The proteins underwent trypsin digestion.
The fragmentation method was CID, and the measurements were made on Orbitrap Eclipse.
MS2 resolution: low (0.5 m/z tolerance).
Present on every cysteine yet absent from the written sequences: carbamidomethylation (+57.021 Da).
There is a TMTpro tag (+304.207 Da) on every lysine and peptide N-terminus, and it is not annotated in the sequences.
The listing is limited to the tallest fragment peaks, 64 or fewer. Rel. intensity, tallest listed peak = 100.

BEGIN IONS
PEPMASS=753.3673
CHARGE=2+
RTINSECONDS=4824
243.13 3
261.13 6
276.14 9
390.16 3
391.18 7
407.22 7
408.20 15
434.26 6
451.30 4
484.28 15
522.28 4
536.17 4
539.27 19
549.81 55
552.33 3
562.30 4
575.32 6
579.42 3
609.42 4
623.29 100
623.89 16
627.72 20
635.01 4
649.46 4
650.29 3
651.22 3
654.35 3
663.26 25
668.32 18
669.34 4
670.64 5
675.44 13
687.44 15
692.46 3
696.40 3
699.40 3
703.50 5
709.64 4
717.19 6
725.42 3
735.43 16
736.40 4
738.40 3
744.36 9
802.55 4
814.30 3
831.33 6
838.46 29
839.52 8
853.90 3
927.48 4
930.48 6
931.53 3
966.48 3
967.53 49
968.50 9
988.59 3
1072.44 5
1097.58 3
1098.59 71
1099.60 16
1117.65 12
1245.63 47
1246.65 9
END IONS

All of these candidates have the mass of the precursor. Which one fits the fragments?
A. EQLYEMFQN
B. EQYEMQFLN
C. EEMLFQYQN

A, peptide EQLYEMFQN. Number of matched b and y ions: 13 for A, 4 for B and 6 for C.

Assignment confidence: 0.99
Annotated peaks: 261.13 [y(2)], 408.20 [y(3)], 539.27 [y(4)], 668.32 [y(5)], 831.33 [y(6)], 1072.44 [y(8)], 434.26 [b(1)], 562.30 [b(2)], 675.44 [b(3)], 838.46 [b(4)], 967.53 [b(5)], 1098.59 [b(6)], 1245.63 [b(7)], 243.13 [y(2)-H2O], 390.16 [y(3)-H2O], 391.18 [y(3)-NH3], 522.28 [y(4)-NH3], 814.30 [y(6)-NH3], 927.48 [y(7)-NH3], 744.36 [precursor-H2O++], 669.34 [y(5) M+1], 839.52 [b(4) M+1], 968.50 [b(5) M+1], 1099.60 [b(6) M+1], 1246.65 [b(7) M+1]